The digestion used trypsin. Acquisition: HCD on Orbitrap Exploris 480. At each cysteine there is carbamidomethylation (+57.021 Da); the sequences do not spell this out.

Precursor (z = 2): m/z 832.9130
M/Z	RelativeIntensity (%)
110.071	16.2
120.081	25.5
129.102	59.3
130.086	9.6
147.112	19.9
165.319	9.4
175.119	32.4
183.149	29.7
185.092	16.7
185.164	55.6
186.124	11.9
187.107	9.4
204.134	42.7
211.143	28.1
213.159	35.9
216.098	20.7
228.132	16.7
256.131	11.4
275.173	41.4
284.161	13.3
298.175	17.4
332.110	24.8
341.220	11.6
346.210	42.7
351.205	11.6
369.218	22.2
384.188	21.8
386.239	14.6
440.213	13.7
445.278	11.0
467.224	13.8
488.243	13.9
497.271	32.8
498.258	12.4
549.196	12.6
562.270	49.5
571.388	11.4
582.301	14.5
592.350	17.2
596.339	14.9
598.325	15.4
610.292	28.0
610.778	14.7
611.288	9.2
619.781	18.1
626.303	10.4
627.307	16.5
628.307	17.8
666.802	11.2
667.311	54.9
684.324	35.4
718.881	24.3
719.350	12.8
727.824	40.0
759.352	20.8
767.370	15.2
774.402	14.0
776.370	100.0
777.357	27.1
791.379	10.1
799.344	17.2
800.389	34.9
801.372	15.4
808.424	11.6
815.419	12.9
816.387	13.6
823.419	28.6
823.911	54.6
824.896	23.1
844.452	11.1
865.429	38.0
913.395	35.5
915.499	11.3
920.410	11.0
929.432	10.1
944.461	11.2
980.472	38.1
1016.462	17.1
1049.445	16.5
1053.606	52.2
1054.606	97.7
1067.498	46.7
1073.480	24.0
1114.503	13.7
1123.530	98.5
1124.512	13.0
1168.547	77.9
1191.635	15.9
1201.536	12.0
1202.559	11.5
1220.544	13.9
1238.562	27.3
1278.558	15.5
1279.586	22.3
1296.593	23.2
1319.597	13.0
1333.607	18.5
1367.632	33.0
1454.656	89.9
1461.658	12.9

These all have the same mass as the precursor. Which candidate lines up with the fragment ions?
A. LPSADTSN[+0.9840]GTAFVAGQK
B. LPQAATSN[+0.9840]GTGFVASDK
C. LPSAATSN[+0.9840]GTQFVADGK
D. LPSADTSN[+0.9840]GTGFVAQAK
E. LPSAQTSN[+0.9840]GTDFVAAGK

LPSAQTSN[+0.9840]GTDFVAAGK, labeled E.

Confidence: 99%
Labelled peaks: y1 at 147.112; y2 at 204.134; y3 at 275.173; y4 at 346.210; y5 at 445.278; y6 at 592.350; y8 at 808.424; y9 at 865.429; y10 at 980.472; y11 at 1067.498; y12 at 1168.547; y13 at 1296.593; y14 at 1367.632; y14 2+ at 684.324; y15 at 1454.656; y16 2+ at 776.370; b2 at 211.143; b3 at 298.175; b4 at 369.218; b5 at 497.271; b6 at 598.325; b8 at 800.389; b11 at 1073.480; b12 at 1220.544; b13 at 1319.597; b15 at 1461.658; y1-H2O at 129.102; y1-NH3 at 130.086; y2-H2O at 186.124; y2-NH3 at 187.107; y8-NH3 at 791.379; y13-NH3 at 1279.586; y16-H2O 2+ at 767.370; b4-H2O at 351.205; a2 at 183.149; a4 at 341.220; precursor-H2O 2+ at 823.911; int PS at 185.092; int PSA at 256.131; int PSAQ at 384.188; imm. F at 120.081